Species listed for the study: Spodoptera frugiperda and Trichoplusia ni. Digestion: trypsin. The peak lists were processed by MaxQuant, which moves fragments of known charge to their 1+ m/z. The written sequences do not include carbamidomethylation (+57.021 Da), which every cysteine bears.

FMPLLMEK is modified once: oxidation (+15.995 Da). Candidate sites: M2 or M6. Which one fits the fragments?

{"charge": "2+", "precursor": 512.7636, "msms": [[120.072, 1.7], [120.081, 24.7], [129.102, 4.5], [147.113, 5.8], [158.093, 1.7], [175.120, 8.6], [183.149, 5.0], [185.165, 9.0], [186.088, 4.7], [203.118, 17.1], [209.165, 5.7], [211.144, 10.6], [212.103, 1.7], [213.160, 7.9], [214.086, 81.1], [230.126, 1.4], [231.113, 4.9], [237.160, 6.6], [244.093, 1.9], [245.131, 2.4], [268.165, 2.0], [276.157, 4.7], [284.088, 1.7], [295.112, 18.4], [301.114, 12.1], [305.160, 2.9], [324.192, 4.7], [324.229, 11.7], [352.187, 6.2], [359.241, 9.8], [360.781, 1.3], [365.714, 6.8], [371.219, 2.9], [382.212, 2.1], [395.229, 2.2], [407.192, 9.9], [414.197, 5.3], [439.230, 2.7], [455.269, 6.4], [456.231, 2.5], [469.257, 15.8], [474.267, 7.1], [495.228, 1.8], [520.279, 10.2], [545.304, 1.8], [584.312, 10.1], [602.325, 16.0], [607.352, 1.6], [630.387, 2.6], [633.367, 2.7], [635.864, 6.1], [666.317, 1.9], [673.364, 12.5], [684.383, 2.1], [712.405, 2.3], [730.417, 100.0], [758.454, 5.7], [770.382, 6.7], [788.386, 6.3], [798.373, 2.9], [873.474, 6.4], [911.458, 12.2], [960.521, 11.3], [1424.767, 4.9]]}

Modification at M2 explains b2 at 295.112, y4 at 520.279 and y6 at 730.417; modification at M6 does not. Site assignment: M2 (FM[+15.9949]PLLMEK).

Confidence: 99%
Peak labels:
imm. F	120.08
y1-H2O	129.10
y1	147.11
b2-CH4SO	231.11
y2	276.16
b2	295.11
PLL internal	324.23
y6^2	365.71
y3	407.19
y7^2	439.23
PLLM internal	455.27
y4	520.28
PLLME internal	584.31
y5	633.37
y6-H2O	712.41
y6	730.42